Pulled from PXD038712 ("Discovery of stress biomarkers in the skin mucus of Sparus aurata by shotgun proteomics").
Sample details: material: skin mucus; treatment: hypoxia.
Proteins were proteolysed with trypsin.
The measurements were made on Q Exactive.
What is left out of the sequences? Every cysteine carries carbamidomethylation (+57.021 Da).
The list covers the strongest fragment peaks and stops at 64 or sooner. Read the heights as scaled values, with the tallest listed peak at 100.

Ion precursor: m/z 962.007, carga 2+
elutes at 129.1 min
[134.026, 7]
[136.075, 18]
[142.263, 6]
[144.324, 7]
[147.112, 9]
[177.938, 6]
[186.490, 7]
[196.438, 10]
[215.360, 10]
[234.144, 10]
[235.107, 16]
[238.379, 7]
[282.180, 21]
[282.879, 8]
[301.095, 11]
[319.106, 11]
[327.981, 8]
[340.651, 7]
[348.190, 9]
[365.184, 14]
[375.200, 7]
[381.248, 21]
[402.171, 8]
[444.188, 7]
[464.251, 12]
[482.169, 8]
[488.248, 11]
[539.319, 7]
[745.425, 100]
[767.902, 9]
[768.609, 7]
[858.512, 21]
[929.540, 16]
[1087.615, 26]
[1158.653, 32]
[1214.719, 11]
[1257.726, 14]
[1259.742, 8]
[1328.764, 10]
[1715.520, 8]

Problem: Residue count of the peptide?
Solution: The peptide has 19 residues.

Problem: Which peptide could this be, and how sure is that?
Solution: YAICSAVAASAIPALVMSK (confidence 99%)

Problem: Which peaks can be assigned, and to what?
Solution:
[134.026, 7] ?
[136.075, 18] imm Y
[142.263, 6] ?
[144.324, 7] ?
[147.112, 9] y1
[177.938, 6] ?
[186.490, 7] ?
[196.438, 10] ?
[215.360, 10] ?
[234.144, 10] y2
[235.107, 16] b2
[238.379, 7] ?
[282.180, 21] internal-AIP
[282.879, 8] ?
[301.095, 11] internal-CSA-H2O
[319.106, 11] internal-CSA
[327.981, 8] ?
[340.651, 7] ?
[348.190, 9] b3
[365.184, 14] y3
[375.200, 7] ?
[381.248, 21] internal-PALV
[402.171, 8] ?
[444.188, 7] ?
[464.251, 12] y4
[482.169, 8] ?
[488.248, 11] ?
[539.319, 7] ?
[745.425, 100] y7
[767.902, 9] ?
[768.609, 7] ?
[858.512, 21] y8
[929.540, 16] y9
[1087.615, 26] y11
[1158.653, 32] y12
[1214.719, 11] ?
[1257.726, 14] y13
[1259.742, 8] ?
[1328.764, 10] y14
[1715.520, 8] ?

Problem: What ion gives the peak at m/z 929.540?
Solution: Peak at m/z 929.540, assigned y9: the last 9 residues (AIPALVMSK), charge 1+.

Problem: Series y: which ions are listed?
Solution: y1, y2, y3, y4, y7, y8, y9, y11, y12, y13 and y14.

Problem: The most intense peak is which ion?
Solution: m/z 745.425 is identified as y7, representing the last 7 residues (PALVMSK), charge 1+.

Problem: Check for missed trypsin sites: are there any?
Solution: None were missed.